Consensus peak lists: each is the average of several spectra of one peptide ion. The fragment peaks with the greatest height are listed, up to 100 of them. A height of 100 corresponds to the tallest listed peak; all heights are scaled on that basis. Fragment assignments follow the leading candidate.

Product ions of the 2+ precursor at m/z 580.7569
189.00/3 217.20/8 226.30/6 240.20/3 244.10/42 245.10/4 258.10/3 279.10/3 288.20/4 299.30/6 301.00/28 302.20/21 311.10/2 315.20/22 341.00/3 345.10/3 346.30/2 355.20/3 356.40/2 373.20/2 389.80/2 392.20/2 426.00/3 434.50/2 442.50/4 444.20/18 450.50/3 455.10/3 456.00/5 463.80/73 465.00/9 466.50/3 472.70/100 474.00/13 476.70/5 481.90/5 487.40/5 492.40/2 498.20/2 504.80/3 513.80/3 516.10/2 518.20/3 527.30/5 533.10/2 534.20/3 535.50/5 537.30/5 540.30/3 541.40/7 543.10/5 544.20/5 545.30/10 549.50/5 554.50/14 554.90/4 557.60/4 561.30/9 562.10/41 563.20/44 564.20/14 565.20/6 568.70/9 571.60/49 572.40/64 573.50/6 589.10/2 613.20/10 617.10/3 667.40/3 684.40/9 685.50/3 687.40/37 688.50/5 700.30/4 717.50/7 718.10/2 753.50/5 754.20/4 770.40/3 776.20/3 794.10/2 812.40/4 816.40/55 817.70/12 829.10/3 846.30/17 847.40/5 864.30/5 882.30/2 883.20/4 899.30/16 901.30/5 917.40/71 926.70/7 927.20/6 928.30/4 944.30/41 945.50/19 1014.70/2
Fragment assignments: 244.10 [y2], 315.20 [y3], 444.20 [y4], 687.40 [y6], 816.40 [y7], 944.30 [y8], 472.70 [y8^2], 217.20 [b2], 345.10 [b3], 474.00 [b4], 589.10 [b5], 846.30 [b7], 917.40 [b8], 700.30 [b6-NH3], 899.30 [b8-H2O], 189.00 [a2], 561.30 [a5], 571.60 [precursor-H2O^2], 688.50 [y6+i], 847.40 [b7+i]
Proposed sequence: SEQEDQEAPK (99%)
Modified residues: none
Formula: C46H73N13O22
Share of listed intensity explained: 46%
Species: Schizosaccharomyces pombe

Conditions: The sample was taken from Schizosaccharomyces pombe. The peptide ions were fragmented by CID. Fragment tolerance: 0.5 m/z.